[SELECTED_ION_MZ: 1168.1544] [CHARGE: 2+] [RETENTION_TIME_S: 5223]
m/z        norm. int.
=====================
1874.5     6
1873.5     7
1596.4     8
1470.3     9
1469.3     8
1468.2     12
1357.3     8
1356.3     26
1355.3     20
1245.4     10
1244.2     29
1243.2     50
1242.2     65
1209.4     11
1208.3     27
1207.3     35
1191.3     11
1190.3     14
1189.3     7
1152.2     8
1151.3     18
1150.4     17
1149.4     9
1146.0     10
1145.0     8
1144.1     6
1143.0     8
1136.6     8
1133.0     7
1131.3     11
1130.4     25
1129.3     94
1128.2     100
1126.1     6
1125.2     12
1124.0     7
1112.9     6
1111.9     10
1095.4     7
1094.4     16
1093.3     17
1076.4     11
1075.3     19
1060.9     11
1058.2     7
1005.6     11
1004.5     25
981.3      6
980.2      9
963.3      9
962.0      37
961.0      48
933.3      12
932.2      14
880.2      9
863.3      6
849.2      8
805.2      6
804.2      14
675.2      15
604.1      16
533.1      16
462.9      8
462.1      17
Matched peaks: {"462.1": "y4", "533.1": "y5", "604.1": "y6", "675.2": "y7", "804.2": "y8", "932.2": "y9", "1128.2": "y11", "1242.2": "y12", "1355.3": "y13", "1596.4": "y15", "863.3": "y16^2", "961.0": "y18^2", "1004.5": "y19^2", "1060.9": "y20^2", "980.2": "b9", "1093.3": "b10", "1207.3": "b11", "849.2": "b8-H2O", "1075.3": "b10-H2O", "1189.3": "b11-H2O", "1190.3": "b11-NH3", "805.2": "y8 isotope", "981.3": "b9 isotope", "1191.3": "b11-NH3 isotope", "1208.3": "b11 isotope", "1243.2": "y12 isotope"}
First choice: ITLSPVQQLLNPVQEAAASISR (0.99)
PTMs: none
Elemental formula: C102H175N29O33
Theoretical neutral mass: 2334.2907 Da
Backbone bonds with an ion: 14 of 21
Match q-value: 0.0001
Observed mass: 2334.294 Da
Residues the ladder does not order: I1-T2, P5-V6, Q8-L9, P12-V13, S19-R22

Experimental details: Digestion of the proteins employed trypsin. MS/MS fragmentation: CID. Fragment m/z values are accurate only to about 0.5.